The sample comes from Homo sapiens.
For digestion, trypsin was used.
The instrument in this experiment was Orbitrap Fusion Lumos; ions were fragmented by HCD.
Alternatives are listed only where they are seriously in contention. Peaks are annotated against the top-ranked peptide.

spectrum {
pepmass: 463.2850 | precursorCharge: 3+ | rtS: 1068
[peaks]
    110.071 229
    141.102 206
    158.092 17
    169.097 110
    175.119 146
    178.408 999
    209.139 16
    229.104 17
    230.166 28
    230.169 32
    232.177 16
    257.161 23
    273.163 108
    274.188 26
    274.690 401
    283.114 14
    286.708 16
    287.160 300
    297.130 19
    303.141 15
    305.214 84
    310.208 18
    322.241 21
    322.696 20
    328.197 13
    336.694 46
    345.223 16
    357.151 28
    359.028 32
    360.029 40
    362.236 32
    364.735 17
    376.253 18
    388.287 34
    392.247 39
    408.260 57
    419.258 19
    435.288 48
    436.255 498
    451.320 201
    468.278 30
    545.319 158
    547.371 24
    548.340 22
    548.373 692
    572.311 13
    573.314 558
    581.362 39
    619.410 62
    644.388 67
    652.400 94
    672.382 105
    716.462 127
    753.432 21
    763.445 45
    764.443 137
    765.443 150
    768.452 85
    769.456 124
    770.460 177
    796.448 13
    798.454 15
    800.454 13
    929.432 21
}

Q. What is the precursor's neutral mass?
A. 1386.833 Da. Working: subtract the proton mass 1.00728 from the m/z, then multiply by 3.

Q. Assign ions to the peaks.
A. {"451.320": "y1", "548.373": "y2", "274.690": "y2++", "619.410": "y3", "310.208": "y3++", "716.462": "y4", "436.255": "b1", "573.314": "b2", "287.160": "b2++", "672.382": "b3", "336.694": "b3++", "408.260": "a1", "545.319": "a2", "644.388": "a3", "141.102": "PA-CO internal", "169.097": "PA internal", "110.071": "imm. H", "305.214": "intact tag"}

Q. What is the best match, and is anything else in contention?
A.
#1 [TMTpro]-MHVPAPK[TMTpro] | 0.95

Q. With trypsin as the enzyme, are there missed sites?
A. No missed sites.

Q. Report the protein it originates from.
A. Ribosome biogenesis protein BOP1 (BOP1, Q14137), residues 298 to 304.